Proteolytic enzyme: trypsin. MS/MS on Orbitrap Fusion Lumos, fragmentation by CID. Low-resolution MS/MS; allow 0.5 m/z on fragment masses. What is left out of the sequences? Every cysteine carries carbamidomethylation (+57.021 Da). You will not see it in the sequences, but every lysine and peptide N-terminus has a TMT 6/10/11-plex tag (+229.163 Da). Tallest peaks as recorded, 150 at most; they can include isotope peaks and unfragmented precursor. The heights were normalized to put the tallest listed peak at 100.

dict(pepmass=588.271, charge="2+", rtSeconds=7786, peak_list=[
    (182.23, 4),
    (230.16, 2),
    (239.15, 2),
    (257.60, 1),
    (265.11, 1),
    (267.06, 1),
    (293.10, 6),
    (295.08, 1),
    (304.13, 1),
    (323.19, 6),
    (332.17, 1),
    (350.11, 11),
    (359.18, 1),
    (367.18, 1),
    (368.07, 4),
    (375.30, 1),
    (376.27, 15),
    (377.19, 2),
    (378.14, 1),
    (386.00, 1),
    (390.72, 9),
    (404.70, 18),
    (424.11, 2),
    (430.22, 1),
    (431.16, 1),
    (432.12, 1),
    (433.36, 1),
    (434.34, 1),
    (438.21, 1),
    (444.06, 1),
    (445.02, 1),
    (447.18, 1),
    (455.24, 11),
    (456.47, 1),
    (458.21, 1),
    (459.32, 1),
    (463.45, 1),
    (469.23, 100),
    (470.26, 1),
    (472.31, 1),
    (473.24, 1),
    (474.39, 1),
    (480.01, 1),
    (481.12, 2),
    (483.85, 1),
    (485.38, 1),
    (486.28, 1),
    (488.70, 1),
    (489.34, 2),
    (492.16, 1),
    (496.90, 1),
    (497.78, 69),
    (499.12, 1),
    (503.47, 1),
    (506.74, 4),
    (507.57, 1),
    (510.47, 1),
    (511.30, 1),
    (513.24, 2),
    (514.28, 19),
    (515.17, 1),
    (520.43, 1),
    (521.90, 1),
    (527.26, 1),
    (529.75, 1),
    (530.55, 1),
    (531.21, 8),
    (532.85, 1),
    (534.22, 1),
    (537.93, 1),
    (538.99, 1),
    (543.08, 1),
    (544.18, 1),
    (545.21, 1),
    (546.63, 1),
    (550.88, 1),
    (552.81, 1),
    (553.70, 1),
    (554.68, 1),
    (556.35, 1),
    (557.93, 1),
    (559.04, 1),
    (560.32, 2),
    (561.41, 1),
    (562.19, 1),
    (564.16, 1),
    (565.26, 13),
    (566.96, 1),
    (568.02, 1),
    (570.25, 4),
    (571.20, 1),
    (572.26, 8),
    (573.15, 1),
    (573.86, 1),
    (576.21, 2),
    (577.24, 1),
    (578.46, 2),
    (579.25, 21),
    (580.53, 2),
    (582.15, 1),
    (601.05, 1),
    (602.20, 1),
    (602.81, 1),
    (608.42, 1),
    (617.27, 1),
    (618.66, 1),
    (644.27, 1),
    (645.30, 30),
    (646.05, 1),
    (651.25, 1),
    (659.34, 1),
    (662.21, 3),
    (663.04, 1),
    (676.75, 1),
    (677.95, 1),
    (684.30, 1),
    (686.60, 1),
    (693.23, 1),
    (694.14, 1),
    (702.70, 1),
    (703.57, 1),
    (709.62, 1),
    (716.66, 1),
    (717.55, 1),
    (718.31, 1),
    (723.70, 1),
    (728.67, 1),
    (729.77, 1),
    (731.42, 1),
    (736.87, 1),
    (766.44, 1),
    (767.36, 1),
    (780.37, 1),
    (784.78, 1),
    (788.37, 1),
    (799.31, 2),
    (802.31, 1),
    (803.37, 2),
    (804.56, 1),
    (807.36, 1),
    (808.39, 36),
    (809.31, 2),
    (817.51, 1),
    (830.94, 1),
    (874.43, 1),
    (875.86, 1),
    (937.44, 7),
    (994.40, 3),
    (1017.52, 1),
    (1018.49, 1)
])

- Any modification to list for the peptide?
  Modifications to report: none.

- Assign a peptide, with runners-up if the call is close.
  * FHMYEGY (prob. 0.99)

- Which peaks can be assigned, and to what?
  469.23 = b5++, 497.78 = b6++, 808.39 = b4, 645.30 = b3, 579.25 = prec-H2O++, 514.28 = b2, 404.70 = b4++, 350.11 = y3-H2O, 531.21 = y4, 937.44 = b5, 182.23 = y1, 368.07 = y3, 662.21 = y5, 994.40 = b6, 513.24 = y4-H2O, 239.15 = y2, 809.31 = b4 M+1, 515.17 = b2 M+1, 663.04 = y5 M+1